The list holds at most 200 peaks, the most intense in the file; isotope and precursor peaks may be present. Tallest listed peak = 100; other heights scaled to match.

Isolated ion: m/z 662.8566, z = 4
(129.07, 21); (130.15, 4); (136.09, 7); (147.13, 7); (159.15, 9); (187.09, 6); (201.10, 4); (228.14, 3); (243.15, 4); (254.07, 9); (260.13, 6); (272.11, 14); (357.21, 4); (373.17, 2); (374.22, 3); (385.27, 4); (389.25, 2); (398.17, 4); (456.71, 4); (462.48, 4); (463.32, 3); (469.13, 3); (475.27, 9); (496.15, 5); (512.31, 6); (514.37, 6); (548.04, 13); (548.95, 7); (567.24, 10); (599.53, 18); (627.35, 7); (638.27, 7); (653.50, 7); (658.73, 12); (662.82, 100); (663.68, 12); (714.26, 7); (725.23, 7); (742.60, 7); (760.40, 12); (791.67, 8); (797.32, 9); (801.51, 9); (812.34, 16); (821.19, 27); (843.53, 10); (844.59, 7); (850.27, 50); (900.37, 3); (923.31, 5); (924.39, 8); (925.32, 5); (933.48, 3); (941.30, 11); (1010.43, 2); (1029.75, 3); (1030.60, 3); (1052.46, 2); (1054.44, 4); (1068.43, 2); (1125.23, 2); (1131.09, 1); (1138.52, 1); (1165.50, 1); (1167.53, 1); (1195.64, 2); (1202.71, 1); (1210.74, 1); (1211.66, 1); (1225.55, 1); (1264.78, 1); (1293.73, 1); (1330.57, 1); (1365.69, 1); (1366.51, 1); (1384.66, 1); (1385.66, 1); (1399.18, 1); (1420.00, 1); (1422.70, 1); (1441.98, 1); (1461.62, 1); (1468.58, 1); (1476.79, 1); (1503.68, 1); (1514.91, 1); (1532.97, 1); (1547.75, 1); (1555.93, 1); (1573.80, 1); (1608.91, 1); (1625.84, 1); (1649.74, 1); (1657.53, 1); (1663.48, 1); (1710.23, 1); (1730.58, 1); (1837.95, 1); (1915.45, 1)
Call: RQEQLKEDQQTVLKPQFYEIK
Match probability: 99%
Elemental formula: C118H190N32O37
Cleavages seen: 9 of 20
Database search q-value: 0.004
Source protein: Nucleolar protein 10 (Nol10, Q5RJG1)
Ion assignments:
- y1, 147.13
- y2, 260.13
- y3, 389.25
- y7, 924.39
- y8, 1052.46
- y9, 1165.50
- y10, 1264.78
- y15^2, 933.48
- y17^2, 1054.44
- b4^2, 272.11
- b11, 1384.66
- b11^3, 462.48
- b12^2, 742.60
- b18^2, 1131.09
- b19^3, 797.32
- y2-NH3, 243.15
- b5-NH3, 638.27
- b8-NH3, 1010.43
- b9-NH3, 1138.52
- a5, 627.35
- a1 or y1-H2O, 129.07
- parent-H2O^4, 658.73
- imm(Y), 136.09
- y7 M+1, 925.32

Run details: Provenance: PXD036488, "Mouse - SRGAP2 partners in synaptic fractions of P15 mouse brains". The sample analysed here came from Mus musculus. Experimental condition: strain: Swiss; material: brain synaptic membrane fraction; time: postnatal day 15; extract: co-immunoprecipitation, on-bead tryptic digest. Protease: trypsin. Instrument: Orbitrap Fusion; fragmentation: HCD. MS2 resolution: low (0.5 m/z tolerance).